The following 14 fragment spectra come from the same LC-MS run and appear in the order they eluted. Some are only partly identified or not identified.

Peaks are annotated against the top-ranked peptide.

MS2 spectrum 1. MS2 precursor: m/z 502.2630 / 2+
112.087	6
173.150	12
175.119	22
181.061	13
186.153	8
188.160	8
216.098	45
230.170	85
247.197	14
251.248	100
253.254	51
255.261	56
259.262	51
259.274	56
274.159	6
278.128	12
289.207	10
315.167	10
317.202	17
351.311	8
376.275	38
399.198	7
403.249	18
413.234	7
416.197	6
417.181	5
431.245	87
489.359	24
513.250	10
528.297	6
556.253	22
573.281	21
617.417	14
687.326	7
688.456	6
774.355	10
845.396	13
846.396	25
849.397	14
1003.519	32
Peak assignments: 175.119 = y1, 278.128 = y2, 573.281 = y5, 687.326 = y6, 317.202 = b1, 431.245 = b2, 528.297 = b3, 556.253 = y5-NH3, 413.234 = b2-H2O, 289.207 = a1, 403.249 = a2, 1003.519 = p, 112.087 = immonium R-NH3, 230.170 = cleaved tag
Rank 1: [+229.1629]-SNPPTCR
Match confidence: likely

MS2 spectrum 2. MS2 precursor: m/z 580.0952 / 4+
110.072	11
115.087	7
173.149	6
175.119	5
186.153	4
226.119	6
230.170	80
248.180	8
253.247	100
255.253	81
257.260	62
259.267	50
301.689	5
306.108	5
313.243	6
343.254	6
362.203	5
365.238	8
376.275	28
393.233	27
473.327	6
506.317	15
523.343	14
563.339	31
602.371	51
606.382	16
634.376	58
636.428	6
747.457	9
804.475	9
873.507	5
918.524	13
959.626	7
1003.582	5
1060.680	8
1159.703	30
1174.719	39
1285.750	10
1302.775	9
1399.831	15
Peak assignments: 376.275 = y1, 602.371 = y3, 301.689 = y3++, 959.626 = y4, 1060.680 = y5, 1174.719 = y6, 1302.775 = y7, 1399.831 = y8, 393.233 = b1, 506.317 = b2, 563.339 = b3, 634.376 = b4, 747.457 = b5, 804.475 = b6, 918.524 = b7, 1285.750 = y7-NH3, 365.238 = a1, 606.382 = a4, 230.170 = cleaved tag
Rank 1: (tmt)-YIGALGNPQNTK(tmt)PEK(tmt)
Match confidence: near certain

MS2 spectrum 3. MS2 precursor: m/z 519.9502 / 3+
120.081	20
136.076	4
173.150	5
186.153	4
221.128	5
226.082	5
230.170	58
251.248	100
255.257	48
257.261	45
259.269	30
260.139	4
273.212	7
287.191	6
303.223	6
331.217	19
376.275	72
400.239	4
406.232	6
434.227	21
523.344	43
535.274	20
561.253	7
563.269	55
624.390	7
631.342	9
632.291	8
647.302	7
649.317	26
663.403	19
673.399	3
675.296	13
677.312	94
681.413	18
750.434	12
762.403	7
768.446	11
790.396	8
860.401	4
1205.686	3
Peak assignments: 376.275 = y1, 523.344 = y2, 624.390 = y3, 681.413 = y4, 768.446 = y5, 331.217 = b1, 434.227 = b2, 563.269 = b3, 677.312 = b4, 790.396 = b5, 663.403 = y4-H2O, 750.434 = y5-H2O, 860.401 = b6-NH3, 303.223 = a1, 406.232 = a2, 535.274 = a3, 649.317 = a4, 762.403 = a5, 120.081 = immonium F, 230.170 = cleaved tag
Rank 1: [+229.1629]-TCENLSGTFK[+229.1629]
Match confidence: very likely

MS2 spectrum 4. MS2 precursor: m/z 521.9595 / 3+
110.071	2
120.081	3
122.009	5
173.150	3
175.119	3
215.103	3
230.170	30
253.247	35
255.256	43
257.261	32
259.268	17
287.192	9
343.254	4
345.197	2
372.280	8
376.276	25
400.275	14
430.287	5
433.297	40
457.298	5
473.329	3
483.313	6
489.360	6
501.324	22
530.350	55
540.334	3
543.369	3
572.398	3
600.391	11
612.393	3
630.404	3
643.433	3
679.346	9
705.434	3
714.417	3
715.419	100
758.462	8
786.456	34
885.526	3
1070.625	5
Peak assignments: 376.276 = y1, 433.297 = y2, 530.350 = y3, 679.346 = y4, 287.192 = b1, 400.275 = b2, 501.324 = b3, 600.391 = b4, 715.419 = b5, 786.456 = b6, 885.526 = b7, 483.313 = b3-H2O, 372.280 = a2, 473.329 = a3, 572.398 = a4, 758.462 = a6, 215.103 = internal VD, 230.170 = cleaved tag
Rank 1: [+229.1629]-GITVDAVC[+45.9877]PGK[+229.1629]
Match confidence: very likely

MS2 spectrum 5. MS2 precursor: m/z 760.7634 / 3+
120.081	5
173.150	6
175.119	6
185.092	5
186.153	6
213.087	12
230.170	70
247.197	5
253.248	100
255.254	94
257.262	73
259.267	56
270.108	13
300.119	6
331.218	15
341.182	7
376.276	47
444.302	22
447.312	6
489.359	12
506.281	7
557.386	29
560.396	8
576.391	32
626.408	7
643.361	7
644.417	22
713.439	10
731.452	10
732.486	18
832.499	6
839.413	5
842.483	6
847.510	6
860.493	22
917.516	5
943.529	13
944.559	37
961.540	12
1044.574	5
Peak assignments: 376.276 = y1, 489.359 = y2, 576.391 = y3, 732.486 = y5, 847.510 = y6, 944.559 = y7, 331.218 = b1, 444.302 = b2, 557.386 = b3, 644.417 = b4, 731.452 = b5, 860.493 = b6, 961.540 = b7, 626.408 = b4-H2O, 713.439 = b5-H2O, 842.483 = b6-H2O, 943.529 = b7-H2O, 1044.574 = b8-CH4SO, 832.499 = a6, 270.108 = internal PDG, 230.170 = cleaved tag
Rank 1: (tmt)-TILSSETM(ox)NIPDGVSIK(tmt) as its M+1 isotope
Match confidence: very likely

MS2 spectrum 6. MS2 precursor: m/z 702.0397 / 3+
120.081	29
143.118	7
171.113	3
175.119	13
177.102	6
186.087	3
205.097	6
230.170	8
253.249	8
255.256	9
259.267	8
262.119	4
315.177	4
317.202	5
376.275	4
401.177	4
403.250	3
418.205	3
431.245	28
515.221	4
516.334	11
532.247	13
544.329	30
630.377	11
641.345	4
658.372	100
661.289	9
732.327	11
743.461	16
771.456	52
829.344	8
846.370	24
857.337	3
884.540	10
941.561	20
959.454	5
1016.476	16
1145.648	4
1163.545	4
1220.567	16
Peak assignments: 175.119 = y1, 418.205 = y3, 532.247 = y4, 661.289 = y5, 732.327 = y6, 846.370 = y7, 959.454 = y8, 1016.476 = y9, 1163.545 = y10, 1220.567 = y11, 317.202 = b1, 431.245 = b2, 544.329 = b3, 658.372 = b4, 771.456 = b5, 884.540 = b6, 941.561 = b7, 1145.648 = b9, 401.177 = y3-NH3, 515.221 = y4-NH3, 829.344 = y7-NH3, 641.345 = b4-NH3, 403.250 = a2, 516.334 = a3, 630.377 = a4, 743.461 = a5, 143.118 = internal LG-CO, 171.113 = internal LG, 177.102 = internal GF-CO, 186.087 = internal NA, 205.097 = internal GF, 262.119 = internal GFG, 120.081 = immonium F, 230.170 = cleaved tag
Rank 1: (tmt)-SNLNLLGFGINAENNER
Match confidence: near certain

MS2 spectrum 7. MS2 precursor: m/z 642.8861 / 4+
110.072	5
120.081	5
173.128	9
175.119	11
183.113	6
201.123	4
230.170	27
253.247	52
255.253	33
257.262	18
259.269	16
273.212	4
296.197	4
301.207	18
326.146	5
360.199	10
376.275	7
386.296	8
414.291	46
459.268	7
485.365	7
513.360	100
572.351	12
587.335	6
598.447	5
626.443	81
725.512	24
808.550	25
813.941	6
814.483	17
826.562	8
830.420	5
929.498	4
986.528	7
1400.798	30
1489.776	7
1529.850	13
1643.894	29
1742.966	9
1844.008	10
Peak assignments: 175.119 = y1, 360.199 = y3, 459.268 = y4, 572.351 = y5, 814.483 = y7, 929.498 = y8, 986.528 = y9, 1400.798 = y11, 1529.850 = y12, 1643.894 = y13, 1742.966 = y14, 1844.008 = y15, 301.207 = b1, 414.291 = b2, 513.360 = b3, 626.443 = b4, 725.512 = b5, 826.562 = b6, 813.941 = y13-NH3++, 808.550 = b6-H2O, 273.212 = a1, 386.296 = a2, 485.365 = a3, 598.447 = a4, 173.128 = internal VT-CO, 183.113 = internal VT-H2O, 201.123 = internal VT, 587.335 = internal GK(tmt)GD, 230.170 = cleaved tag
Rank 1: (tmt)-AIVIVTVNEGK(tmt)GDLELVGQR
Match confidence: likely

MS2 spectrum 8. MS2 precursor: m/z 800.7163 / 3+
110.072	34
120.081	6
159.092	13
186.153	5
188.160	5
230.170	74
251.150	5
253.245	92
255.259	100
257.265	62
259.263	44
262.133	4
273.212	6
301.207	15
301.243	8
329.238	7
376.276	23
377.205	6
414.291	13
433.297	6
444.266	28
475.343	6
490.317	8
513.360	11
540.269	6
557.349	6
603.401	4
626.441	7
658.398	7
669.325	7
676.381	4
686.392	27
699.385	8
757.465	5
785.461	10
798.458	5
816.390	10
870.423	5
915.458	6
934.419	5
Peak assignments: 376.276 = y1, 490.317 = y2, 603.401 = y3, 377.205 = b1, 934.419 = b6, 870.423 = b6-CH4SO, 159.092 = immonium W, 230.170 = cleaved tag
Rank 1: [+229.1629]-M[+15.9949]PMVDDAQGWC[+45.9877]AEAINK[+229.1629] as its M+1 isotope
Match confidence: toss-up

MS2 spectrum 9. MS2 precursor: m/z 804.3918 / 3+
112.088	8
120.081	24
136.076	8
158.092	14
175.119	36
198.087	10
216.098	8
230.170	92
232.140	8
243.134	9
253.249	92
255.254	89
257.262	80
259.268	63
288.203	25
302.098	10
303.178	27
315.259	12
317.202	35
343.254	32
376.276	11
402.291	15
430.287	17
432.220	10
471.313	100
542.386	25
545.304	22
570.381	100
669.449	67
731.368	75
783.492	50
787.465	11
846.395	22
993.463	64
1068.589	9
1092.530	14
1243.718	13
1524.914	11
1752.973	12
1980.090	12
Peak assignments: 175.119 = y1, 232.140 = y2, 303.178 = y3, 432.220 = y4, 545.304 = y5, 731.368 = y7, 846.395 = y8, 993.463 = y9, 1092.530 = y10, 343.254 = b1, 471.313 = b2, 570.381 = b3, 669.449 = b4, 783.492 = b5, 158.092 = y1-NH3, 315.259 = a1, 542.386 = a3, 198.087 = internal NT-H2O, 216.098 = internal NT, 243.134 = internal EL, 302.098 = internal DGE, 112.088 = immonium R-NH3, 120.081 = immonium F, 230.170 = cleaved tag
Rank 1: [+229.1629]-LQVVNC[+45.9877]N[+0.9840]GNTVFDGELEAGR
Match confidence: likely
Close rivals: [+229.1629]-LQVVNC[+45.9877]NGN[+0.9840]TVFDGELEAGR (long shot); [+229.1629]-LQVVNC[+45.9877]NGNTVFDGELEAGR as its M+1 isotope (long shot)

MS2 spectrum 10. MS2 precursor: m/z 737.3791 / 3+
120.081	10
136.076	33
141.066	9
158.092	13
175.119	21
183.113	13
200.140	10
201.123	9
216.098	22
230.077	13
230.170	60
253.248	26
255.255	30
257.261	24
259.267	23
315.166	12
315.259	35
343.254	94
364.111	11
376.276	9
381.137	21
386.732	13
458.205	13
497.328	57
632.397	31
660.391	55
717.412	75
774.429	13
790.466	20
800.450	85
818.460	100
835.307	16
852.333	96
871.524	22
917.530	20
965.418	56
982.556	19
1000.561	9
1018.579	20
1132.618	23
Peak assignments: 175.119 = y1, 381.137 = y3, 852.333 = y8, 965.418 = y9, 343.254 = b1, 497.328 = b3, 660.391 = b4, 717.412 = b5, 818.460 = b6, 917.530 = b7, 1018.579 = b8, 1132.618 = b9, 158.092 = y1-NH3, 364.111 = y3-NH3, 835.307 = y8-NH3, 800.450 = b6-H2O, 1000.561 = b8-H2O, 315.259 = a1, 632.397 = a4, 790.466 = a6, 183.113 = internal TV-H2O, 201.123 = internal TV, 216.098 = internal TN, 230.077 = internal N[+0.9840]GG, 315.166 = internal VTN, 136.076 = immonium Y, 230.170 = cleaved tag
Rank 1: [+229.1629]-LPGYGTVTNIIN[+0.9840]GGLEC[+45.9877]GR
Match confidence: toss-up

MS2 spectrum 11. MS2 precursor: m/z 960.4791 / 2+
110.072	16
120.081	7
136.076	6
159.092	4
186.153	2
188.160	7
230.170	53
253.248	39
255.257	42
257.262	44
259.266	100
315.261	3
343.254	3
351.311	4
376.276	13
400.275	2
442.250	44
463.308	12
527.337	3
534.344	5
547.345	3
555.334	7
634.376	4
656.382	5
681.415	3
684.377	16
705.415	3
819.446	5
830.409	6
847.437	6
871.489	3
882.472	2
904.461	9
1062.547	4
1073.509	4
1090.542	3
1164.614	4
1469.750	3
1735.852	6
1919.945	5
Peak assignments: 376.276 = y1, 463.308 = y2, 534.344 = y3, 681.415 = y4, 830.409 = y5, 1073.509 = y7, 442.250 = b2, 555.334 = b3, 684.377 = b4, 847.437 = b5, 904.461 = b6, 1090.542 = b7, 527.337 = a3, 656.382 = a4, 819.446 = a5, 1062.547 = a7, 1919.945 = p, 120.081 = immonium F, 136.076 = immonium Y, 159.092 = immonium W, 230.170 = cleaved tag
Rank 1: [+229.1629]-PDIEYGWC[+45.9877]FASK[+229.1629]
Match confidence: very likely

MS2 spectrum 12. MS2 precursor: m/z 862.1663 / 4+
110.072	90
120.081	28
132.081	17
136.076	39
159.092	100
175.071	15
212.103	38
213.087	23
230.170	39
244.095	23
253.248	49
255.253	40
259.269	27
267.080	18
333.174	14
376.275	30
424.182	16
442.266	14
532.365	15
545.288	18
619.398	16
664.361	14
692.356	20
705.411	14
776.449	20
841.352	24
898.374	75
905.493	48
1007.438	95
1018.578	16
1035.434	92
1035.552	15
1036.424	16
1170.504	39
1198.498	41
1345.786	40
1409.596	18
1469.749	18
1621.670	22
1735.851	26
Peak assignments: 705.411 = b5, 1035.552 = b9, 1469.749 = b13, 1735.851 = b15, 175.071 = y2-H2O, 110.072 = immonium H, 120.081 = immonium F, 136.076 = immonium Y, 159.092 = immonium W, 230.170 = cleaved tag
Rank 1: (tmt)-IGFSATTGAEYAAHEVLSWSFHSELSGTSSS
Match confidence: toss-up

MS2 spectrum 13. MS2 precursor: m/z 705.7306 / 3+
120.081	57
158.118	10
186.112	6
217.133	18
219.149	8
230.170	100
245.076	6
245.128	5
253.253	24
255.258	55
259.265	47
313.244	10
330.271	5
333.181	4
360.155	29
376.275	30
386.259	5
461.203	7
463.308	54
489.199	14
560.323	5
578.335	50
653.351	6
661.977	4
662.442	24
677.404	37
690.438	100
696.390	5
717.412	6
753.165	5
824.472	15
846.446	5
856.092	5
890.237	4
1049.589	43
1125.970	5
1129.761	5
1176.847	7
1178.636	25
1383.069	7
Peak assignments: 376.275 = y1, 463.308 = y2, 578.335 = y3, 677.404 = y4, 824.472 = y5, 690.438 = b3, 1049.589 = b6, 1178.636 = b7, 560.323 = y3-H2O, 662.442 = a3, 217.133 = internal PF-CO, 245.076 = internal DE, 245.128 = internal PF, 360.155 = internal PFD, 489.199 = internal PFDE, 120.081 = immonium F, 230.170 = cleaved tag
Rank 1: (tmt)-LFK(lac)PFDELFVDSK(tmt)
Match confidence: likely

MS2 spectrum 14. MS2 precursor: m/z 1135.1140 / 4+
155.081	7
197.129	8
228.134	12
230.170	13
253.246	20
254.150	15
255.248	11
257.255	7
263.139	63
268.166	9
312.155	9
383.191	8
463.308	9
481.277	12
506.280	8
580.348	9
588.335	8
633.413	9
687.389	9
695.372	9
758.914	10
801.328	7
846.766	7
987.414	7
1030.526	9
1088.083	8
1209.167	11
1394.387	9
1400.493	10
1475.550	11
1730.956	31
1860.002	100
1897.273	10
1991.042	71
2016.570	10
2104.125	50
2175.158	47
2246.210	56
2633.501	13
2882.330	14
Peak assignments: 263.139 = y2, 687.389 = b4, 1030.526 = b7, 758.914 = b9++, 1730.956 = b11, 1860.002 = b12, 1991.042 = b13, 2104.125 = b14, 2175.158 = b15, 1088.083 = b15++, 2246.210 = b16, 155.081 = internal PG, 197.129 = internal PV, 228.134 = internal VQ, 254.150 = internal PGV, 268.166 = internal IPG, 312.155 = internal VDP, 383.191 = internal DPVA, 481.277 = internal PGVVQ, 580.348 = internal PGVVQV, 230.170 = cleaved tag
Rank 1: (tmt)-TDQIEVDK(tmt)ETLEMLAALGMSEIPGVVQVDPVAVQPIPF
Match confidence: very likely

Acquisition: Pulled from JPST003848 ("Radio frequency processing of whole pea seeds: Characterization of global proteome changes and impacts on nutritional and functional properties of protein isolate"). Taxonomy: Lathyrus oleraceus subsp. oleraceus. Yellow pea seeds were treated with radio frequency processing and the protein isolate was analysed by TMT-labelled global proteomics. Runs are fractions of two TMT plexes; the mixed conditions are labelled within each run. Sample conditions: material: seed protein isolate. The sample was digested using trypsin. Measurements were performed with Q Exactive as the instrument.